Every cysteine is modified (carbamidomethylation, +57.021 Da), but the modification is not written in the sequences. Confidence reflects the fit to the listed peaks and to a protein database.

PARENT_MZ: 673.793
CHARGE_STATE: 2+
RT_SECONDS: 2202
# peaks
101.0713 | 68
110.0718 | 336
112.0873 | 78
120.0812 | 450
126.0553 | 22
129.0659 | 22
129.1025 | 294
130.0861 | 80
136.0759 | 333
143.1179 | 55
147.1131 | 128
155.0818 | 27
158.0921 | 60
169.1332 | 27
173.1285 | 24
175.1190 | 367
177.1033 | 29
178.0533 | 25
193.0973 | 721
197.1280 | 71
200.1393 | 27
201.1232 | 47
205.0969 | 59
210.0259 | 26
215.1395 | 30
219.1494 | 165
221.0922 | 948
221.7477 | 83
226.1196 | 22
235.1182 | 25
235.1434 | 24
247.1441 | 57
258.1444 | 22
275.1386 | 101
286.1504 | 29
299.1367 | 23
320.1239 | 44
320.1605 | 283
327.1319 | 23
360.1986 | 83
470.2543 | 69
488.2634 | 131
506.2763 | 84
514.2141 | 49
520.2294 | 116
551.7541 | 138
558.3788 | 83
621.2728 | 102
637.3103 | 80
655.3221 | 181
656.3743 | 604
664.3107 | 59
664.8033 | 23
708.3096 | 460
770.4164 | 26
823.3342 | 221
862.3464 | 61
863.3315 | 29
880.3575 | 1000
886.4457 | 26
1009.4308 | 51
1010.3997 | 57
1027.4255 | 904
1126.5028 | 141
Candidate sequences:
1. GYVFGDSTCGQR - 99%
Modified residues: only the fixed ones; Elemental formula: C56H83N17O20S; Backbone bonds with an ion: 9 of 11; Taxon: Homo sapiens; Neutral mass: 1345.571 Da
Peak identities:
101.07	Q immonium
112.09	R-NH3 immonium
120.08	F immonium
136.08	Y immonium
158.09	y1-NH3
175.12	y1
177.10	int(FG-CO)
193.10	a2
205.10	int(FG)
219.15	int(VF-CO)
221.09	b2
247.14	int(VF)
286.15	y2-NH3
320.12	int(FGD)
320.16	b3
360.20	y3
514.21	y9²⁺
520.23	y4
621.27	y5
708.31	y6
823.33	y7
862.35	y8-H2O
863.33	y8-NH3
880.36	y8
1010.40	y9-NH3
1027.43	y9
1126.50	y10

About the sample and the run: This one is from Homo sapiens. Precursor fragmentation: HCD.